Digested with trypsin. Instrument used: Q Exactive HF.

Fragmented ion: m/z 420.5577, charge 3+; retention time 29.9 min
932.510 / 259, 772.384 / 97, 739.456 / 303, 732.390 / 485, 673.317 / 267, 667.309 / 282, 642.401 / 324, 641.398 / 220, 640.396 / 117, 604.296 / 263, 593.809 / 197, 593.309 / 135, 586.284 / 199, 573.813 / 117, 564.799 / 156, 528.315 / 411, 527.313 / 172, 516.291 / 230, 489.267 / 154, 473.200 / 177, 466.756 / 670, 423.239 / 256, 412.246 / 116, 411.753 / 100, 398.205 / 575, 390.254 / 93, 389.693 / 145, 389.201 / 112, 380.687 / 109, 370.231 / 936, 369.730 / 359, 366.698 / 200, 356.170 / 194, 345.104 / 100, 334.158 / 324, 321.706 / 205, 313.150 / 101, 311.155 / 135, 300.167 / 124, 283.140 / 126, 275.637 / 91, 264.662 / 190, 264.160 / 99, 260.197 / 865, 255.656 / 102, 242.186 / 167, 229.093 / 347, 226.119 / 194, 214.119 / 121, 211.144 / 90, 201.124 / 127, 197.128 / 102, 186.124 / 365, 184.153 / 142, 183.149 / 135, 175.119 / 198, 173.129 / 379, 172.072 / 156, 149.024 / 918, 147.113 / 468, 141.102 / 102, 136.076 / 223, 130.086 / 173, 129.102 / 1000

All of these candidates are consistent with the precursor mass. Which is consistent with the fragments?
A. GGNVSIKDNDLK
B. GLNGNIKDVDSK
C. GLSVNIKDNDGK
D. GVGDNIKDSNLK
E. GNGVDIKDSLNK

A fits best.

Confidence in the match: confident, 99%
Peak identities: 129.102 y(1)-H2O; 130.086 y(1)-NH3; 147.113 y(1); 229.093 b(3); 242.186 y(2)-H2O; 260.197 y(2); 345.104 internal-DND; 366.698 y(6)^2; 423.239 y(7)^2; 466.756 y(8)^2; 473.200 internal-KDND; 489.267 y(4); 516.291 y(9)^2; 564.799 y(10)-NH3^2; 586.284 y(5)-H2O; 593.309 y(11)-NH3^2; 593.809 y(11)-NH3^2 isotope; 604.296 y(5); 732.390 y(6); 932.510 y(8)